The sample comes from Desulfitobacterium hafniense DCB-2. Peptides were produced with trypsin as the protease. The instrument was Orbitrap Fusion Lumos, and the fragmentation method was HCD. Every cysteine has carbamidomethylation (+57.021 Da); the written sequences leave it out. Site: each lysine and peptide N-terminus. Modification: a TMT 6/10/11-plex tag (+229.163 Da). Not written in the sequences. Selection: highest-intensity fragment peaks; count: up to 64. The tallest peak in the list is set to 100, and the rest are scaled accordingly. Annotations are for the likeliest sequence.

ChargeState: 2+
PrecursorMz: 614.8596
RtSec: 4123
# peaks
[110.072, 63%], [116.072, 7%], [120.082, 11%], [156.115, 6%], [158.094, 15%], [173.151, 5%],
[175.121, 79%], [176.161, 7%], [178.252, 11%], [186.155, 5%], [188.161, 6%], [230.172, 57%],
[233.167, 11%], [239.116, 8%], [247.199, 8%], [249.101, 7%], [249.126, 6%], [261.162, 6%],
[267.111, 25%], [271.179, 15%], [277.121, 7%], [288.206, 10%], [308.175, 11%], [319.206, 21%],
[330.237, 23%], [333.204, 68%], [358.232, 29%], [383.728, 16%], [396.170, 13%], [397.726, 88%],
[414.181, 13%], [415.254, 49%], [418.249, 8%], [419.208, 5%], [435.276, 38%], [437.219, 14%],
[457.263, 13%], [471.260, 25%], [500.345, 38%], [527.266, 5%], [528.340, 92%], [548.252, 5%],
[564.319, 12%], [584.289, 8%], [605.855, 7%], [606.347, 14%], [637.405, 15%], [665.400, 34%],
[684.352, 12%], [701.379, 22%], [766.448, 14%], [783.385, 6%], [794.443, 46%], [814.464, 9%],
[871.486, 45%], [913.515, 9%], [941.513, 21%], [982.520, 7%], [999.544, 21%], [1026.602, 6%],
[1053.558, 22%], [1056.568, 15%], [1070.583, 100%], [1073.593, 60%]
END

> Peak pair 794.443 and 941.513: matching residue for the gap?
The spacing comes out at 147.070. That corresponds to phenylalanine (F), residue mass 147.068.

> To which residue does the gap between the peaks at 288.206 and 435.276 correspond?
It works out to 147.070, which fits phenylalanine (F) (residue mass 147.068).

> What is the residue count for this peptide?
It contains 8 residues.

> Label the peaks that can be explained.
175.121 -> y1+; 288.206 -> y2+; 435.276 -> y3+; 564.319 -> y4+; 701.379 -> y5+; 814.464 -> y6+; 871.486 -> y7+; 358.232 -> b1+; 415.254 -> b2+; 528.340 -> b3+; 665.400 -> b4+; 333.204 -> b4++; 794.443 -> b5+; 397.726 -> b5++; 941.513 -> b6+; 471.260 -> b6++; 158.094 -> y1-NH3+; 271.179 -> y2-NH3+; 418.249 -> y3-NH3+; 684.352 -> y5-NH3+; 330.237 -> a1+; 500.345 -> a3+; 637.405 -> a4+; 766.448 -> a5+; 913.515 -> a6+; 605.855 -> precursor-H2O++; 606.347 -> precursor-NH3++; 233.167 -> int. FL-CO; 239.116 -> int. HE-CO; 249.101 -> int. HE-H2O; 249.126 -> int. EF-CO; 261.162 -> int. FL; 267.111 -> int. HE; 277.121 -> int. EF; 308.175 -> int. GIH; 396.170 -> int. HEF-H2O; 414.181 -> int. HEF; 437.219 -> int. GIHE; 527.266 -> int. IHEF; 110.072 -> H immonium; 120.082 -> F immonium; 230.172 -> cleaved tag

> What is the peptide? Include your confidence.
QGIHEFLR (prob. 99%)

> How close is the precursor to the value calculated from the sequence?
Since the calculated m/z is 614.8536, the error works out to +9.7 ppm.

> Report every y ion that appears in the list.
y1, y2, y3, y4, y5, y6 and y7.

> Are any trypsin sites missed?
None.